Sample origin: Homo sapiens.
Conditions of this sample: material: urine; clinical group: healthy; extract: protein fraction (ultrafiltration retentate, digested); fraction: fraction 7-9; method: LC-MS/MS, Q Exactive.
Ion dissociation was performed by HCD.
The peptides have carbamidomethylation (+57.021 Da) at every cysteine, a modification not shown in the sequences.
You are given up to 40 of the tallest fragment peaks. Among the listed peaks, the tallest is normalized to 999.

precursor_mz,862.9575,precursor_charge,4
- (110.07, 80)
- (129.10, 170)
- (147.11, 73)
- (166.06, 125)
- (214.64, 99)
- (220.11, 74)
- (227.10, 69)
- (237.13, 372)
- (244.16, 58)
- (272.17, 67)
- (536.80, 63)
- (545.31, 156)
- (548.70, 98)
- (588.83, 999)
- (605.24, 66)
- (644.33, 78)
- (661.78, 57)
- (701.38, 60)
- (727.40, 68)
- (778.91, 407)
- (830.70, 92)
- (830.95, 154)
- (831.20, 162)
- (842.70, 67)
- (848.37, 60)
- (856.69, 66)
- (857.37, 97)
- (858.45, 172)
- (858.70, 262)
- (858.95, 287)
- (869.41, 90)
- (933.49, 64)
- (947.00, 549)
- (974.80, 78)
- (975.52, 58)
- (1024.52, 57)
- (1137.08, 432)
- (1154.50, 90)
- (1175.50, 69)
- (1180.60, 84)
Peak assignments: y2+ +PR at 272.17; y3++ +R at 214.64; y10++ at 545.31; y11++ +S at 588.83; y15++ at 778.91; y20++ at 1024.52; y32++++ at 830.70; b9+ at 975.52; b13++ at 701.38; b18++ at 947.00; b22++ at 1137.08; b23++ +S at 1180.60; y10-NH3++ at 536.80; precursor-H2O++++ at 858.45; precursor-NH3++++ at 858.70; internal PE at 227.10; y32++++ 13C at 830.95; y32++++ 13C2 at 831.20; precursor-NH3++++ 13C at 858.95
Likeliest peptide: EAPRDVPPLQAARPAPPEPPADSPPAGPLERPR
Reliability: 0.60
Measured neutral mass: 3447.801 Da